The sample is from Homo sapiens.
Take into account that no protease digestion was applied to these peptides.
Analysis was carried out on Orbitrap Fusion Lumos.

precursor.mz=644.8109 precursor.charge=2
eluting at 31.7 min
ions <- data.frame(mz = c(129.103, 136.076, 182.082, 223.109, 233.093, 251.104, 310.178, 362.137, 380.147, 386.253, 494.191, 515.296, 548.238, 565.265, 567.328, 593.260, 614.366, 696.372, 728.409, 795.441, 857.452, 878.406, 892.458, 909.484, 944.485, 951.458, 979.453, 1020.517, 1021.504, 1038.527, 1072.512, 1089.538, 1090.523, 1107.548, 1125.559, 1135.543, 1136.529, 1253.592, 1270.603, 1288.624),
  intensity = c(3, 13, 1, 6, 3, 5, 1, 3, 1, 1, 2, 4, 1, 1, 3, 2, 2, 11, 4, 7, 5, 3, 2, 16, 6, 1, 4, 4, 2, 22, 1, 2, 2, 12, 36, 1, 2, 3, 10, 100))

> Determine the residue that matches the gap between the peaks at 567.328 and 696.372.
The residue matching the gap of 129.044 is glutamate (E), residue mass 129.043.

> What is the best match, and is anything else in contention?
YSENVERTKY [firm]

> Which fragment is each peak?
1288.624 prec, 1125.559 y9, 1038.527 y8, 909.484 y7, 136.076 imm Y, 1107.548 b9, 696.372 y5, 795.441 y6, 223.109 a2, 251.104 b2, 515.296 internal-ERTK, 979.453 b8, 1020.517 y8-18, 567.328 y4, 362.137 b3-18, 878.406 b7, 233.093 b2-18, 1089.538 b9-18, 494.191 b4, 1021.504 y8-17, 593.260 b5, 1090.523 b9-17, 892.458 y7-17, 310.178 y2, 565.265 a5, 182.082 y1, 380.147 b3, 386.253 internal-RTK, 951.458 a8

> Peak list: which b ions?
b2, b3, b4, b5, b7, b8 and b9.

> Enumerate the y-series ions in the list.
y1, y2, y4, y5, y6, y7, y8 and y9.

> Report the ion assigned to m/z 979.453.
m/z 979.453 is b8: the first 8 residues (YSENVERT), charge 1+.

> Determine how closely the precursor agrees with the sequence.
Calculated m/z 644.8120 implies an error of -1.8 ppm.